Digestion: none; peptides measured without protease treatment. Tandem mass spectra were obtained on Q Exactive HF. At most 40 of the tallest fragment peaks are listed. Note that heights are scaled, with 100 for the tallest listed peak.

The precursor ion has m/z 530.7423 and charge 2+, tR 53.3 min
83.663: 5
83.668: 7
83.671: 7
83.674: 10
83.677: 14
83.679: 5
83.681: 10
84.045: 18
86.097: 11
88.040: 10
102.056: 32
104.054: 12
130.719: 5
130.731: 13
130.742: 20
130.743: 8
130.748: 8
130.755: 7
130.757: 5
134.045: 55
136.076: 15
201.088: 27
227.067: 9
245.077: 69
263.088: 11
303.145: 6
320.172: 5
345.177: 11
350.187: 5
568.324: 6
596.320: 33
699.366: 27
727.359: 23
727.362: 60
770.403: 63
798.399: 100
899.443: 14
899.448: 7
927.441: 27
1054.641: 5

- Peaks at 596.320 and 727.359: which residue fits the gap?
  The peaks are 131.039 apart, matching methionine (M) with residue mass 131.040.

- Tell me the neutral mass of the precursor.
  1059.470 Da, the result of (m/z minus 1.00728) times 2.

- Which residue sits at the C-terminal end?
  Aspartate, i.e. D.

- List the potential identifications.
  YRLYMAED
Confidence: confident

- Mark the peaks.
  134.045 = y1, 263.088 = y2, 320.172 = b2, 596.320 = b4, 727.359 = b5, 798.399 = b6, 927.441 = b7, 245.077 = y2-H2O, 303.145 = b2-NH3, 568.324 = a4, 699.366 = a5, 770.403 = a6, 899.448 = a7, 201.088 = int. AE, 84.045 = imm. E-H2O, 86.097 = imm. L/I, 88.040 = imm. D, 102.056 = imm. E, 104.054 = imm. M, 136.076 = imm. Y

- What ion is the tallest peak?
  The peak at m/z 798.399 comes from b6, that is, the first 6 residues (YRLYMA), charge 1+.

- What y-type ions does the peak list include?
  y1 and y2.

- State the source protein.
  Cytochrome b5 (CYB5A, P00167), residues 127 to 134.

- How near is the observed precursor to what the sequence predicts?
  We calculate m/z 530.7420, so the error is +0.5 ppm.